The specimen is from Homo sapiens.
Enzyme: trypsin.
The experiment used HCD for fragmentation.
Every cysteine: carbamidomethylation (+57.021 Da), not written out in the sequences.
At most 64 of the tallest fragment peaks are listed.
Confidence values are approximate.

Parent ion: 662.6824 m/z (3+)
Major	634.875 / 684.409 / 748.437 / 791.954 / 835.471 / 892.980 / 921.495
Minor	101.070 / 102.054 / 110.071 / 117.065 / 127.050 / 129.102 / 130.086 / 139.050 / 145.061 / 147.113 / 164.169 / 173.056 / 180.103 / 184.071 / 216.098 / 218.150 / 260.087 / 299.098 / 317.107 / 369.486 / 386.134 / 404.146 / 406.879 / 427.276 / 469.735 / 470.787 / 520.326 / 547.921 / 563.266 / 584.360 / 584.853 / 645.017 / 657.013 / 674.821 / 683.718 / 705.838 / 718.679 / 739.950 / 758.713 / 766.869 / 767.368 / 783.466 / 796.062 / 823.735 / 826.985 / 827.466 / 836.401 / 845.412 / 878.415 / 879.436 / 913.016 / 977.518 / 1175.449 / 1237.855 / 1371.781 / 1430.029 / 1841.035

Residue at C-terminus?
Residue: arginine (R).

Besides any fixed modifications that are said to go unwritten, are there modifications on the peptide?
No reportable modification.

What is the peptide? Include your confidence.
#1 GSGDSSQVTQVSPQRIALR (99%)

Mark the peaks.
ion	m/z
y11²⁺	634.875
y14²⁺	791.954
y12²⁺	684.409
y15²⁺	835.471
y13²⁺	748.437
y17²⁺	921.495
y16²⁺	892.980
b2	145.061
b3-H2O	184.071
SGD internal	260.087
parent-NH3³⁺	657.013
y8²⁺	470.787
b4	317.107
a2	117.065
y10²⁺	584.360
b5	404.146
y9²⁺	520.326
Imm-Q	101.070
b5-H2O	386.134
SQ internal	216.098
b2-H2O	127.050
GD internal	173.056
y7²⁺	427.276
b4-H2O	299.098

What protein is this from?
Integrin beta-3 (ITGB3, P05106), residues 99 to 117.